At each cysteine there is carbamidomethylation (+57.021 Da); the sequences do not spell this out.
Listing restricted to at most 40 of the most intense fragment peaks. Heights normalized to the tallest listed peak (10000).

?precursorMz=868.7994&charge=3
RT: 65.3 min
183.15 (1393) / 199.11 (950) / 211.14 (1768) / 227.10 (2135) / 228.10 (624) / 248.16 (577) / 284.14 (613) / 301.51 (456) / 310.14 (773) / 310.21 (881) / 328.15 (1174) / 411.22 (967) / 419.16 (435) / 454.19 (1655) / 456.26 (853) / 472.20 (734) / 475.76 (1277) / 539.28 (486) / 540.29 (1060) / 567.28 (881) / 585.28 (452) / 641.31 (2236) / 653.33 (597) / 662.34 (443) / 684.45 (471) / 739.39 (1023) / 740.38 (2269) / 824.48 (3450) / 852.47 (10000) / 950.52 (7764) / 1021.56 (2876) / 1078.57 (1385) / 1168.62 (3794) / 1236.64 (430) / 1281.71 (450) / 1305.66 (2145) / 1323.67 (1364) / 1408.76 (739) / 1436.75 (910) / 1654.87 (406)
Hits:
1) AVERPWIPETGSLFAPLVTEYTK (confidence 0.99)
PTMs: none; Error: +4.9 ppm; Share of listed intensity explained: 89%; Backbone bonds with an ion: 12 of 22; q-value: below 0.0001; Precursor neutral mass: 2603.376 Da; Order not fixed by the main ion series: A1-R4, P5-W6, P8-E9, T10-G11, P16-L17, T19-Y21, T22-K23
Assigned peaks: 183.15 internal-IP-CO, 199.11 internal-PE-CO, 211.14 internal-IP, 227.10 internal-PE, 248.16 y2, 284.14 internal-PW, 310.14 internal-PET-H2O, 310.21 internal-PLV, 328.15 internal-PET, 456.26 b4, 472.20 internal-PETGS, 475.76 y8^2, 585.28 internal-PETGSL, 641.31 y5, 653.33 b12-H2O^2, 662.34 b12^2, 739.39 b6, 740.38 y6, 824.48 a7, 852.47 b7, 950.52 y8, 1021.56 y9, 1078.57 b9, 1168.62 y10, 1236.64 b11, 1281.71 y11, 1305.66 b12-H2O, 1323.67 b12, 1408.76 a13, 1436.75 b13, 1654.87 b15

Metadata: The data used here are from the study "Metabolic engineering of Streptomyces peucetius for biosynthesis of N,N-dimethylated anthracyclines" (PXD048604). The material is from Streptomyces peucetius subsp. caesius. Enzymatic digestion was performed using trypsin. Mass spectrometer: Q Exactive HF. Fragmentation method: HCD.